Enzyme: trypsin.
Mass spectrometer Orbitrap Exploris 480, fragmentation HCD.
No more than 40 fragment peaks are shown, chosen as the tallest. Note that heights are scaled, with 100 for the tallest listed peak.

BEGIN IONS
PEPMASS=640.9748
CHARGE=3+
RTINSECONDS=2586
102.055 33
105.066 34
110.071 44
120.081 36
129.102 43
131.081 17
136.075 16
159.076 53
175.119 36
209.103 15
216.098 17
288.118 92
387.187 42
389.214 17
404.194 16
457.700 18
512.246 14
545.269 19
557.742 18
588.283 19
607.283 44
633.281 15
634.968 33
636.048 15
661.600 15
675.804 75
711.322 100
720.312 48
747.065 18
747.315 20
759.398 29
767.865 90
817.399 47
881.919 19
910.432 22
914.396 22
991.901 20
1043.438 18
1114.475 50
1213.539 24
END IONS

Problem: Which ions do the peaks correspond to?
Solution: {"711.322": "y13^2", "288.118": "b3", "767.865": "y14^2", "675.804": "y12^2", "159.076": "b2", "1114.475": "y10", "720.312": "y6", "817.399": "y15^2", "110.071": "imm. H", "387.187": "b4", "175.119": "y1", "102.055": "imm. E", "634.968": "p-18^3", "1213.539": "y11", "910.432": "y17^2", "914.396": "y8", "881.919": "y16^2", "545.269": "y15^3", "588.283": "y16^3", "557.742": "y10^2", "1043.438": "y9", "457.700": "y8^2", "389.214": "y3", "131.081": "a2", "633.281": "y5", "209.103": "internal AH"}

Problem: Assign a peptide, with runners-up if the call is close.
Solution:
1. TGEVIAHVAEGHSEDVDR (confidence 99%)